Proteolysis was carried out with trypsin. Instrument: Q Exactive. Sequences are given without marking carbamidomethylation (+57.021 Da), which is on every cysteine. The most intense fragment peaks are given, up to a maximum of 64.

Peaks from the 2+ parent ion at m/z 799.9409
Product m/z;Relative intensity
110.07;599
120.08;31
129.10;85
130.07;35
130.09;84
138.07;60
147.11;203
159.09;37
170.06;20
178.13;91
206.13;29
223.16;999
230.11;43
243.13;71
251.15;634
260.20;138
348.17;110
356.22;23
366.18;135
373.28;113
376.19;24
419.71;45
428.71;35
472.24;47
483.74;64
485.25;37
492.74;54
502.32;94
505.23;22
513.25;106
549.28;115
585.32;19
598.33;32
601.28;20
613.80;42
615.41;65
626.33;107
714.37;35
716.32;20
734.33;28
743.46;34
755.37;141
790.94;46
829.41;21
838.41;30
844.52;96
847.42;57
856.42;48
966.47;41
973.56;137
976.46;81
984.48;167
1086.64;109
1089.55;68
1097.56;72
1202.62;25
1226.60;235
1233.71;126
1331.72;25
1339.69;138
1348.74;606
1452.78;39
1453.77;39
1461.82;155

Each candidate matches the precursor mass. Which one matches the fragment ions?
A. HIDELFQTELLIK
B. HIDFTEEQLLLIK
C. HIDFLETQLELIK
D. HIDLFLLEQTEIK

(C)

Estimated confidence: 99%
Explained peaks: {"110.07": "Imm-H", "120.08": "Imm-F", "129.10": "y1-H2O", "130.09": "y1-NH3", "147.11": "y1", "223.16": "a2", "230.11": "internal TQ", "243.13": "internal LE", "251.15": "b2", "260.20": "y2", "348.17": "b3-H2O", "356.22": "internal LEL", "366.18": "b3", "373.28": "y3", "376.19": "internal IDF", "419.71": "b7-H2O++", "428.71": "b7++", "472.24": "internal LETQ", "483.74": "b8-H2O++", "485.25": "a4", "492.74": "b8++", "502.32": "y4", "505.23": "internal DFLE", "513.25": "b4", "549.28": "b9++", "598.33": "a5", "613.80": "b10++", "615.41": "y5", "626.33": "b5", "743.46": "y6", "755.37": "b6", "790.94": "precursor-H2O++", "838.41": "b7-H2O", "844.52": "y7", "856.42": "b7", "966.47": "b8-H2O", "973.56": "y8", "984.48": "b8", "1086.64": "y9", "1097.56": "b9", "1226.60": "b10", "1233.71": "y10", "1331.72": "y11-NH3", "1339.69": "b11", "1348.74": "y11", "1452.78": "b12", "1453.77": "b12 isotope", "1461.82": "y12"}